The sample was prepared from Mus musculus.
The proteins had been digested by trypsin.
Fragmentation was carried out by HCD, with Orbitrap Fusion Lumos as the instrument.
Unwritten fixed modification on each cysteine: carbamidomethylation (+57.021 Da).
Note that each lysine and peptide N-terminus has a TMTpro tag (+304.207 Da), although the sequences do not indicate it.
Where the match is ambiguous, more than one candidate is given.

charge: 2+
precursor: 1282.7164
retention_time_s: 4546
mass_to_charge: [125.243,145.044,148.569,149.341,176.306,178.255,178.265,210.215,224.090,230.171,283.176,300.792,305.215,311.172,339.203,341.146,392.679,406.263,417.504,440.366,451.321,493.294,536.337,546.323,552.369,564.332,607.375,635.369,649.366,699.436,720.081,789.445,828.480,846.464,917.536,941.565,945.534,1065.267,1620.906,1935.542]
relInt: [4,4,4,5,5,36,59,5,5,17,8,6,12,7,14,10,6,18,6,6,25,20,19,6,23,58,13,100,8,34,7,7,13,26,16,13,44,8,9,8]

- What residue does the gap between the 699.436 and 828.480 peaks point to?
  The interval measures 129.044 and matches glutamate (E), residue mass 129.043.

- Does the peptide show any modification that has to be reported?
  No, none to report.

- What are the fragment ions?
  y1 (451.32), y2 (552.37), y3 (699.44), y4 (828.48), y5 (941.57), b1 (406.26), b2 (493.29), b3 (564.33), b4 (635.37), b6 (789.45), b7 (846.46), b8 (945.53), b3-H2O (546.32), a3 (536.34), a4 (607.38), a8 (917.54), int PGGV (311.17), int PLQ (339.20), int PQD (341.15), tag ion (305.22)

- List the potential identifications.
  * TSAAPGGVPLQPQDLEFTK (0.99)

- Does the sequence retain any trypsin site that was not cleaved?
  There are none.

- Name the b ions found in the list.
  b1, b2, b3, b4, b6, b7 and b8.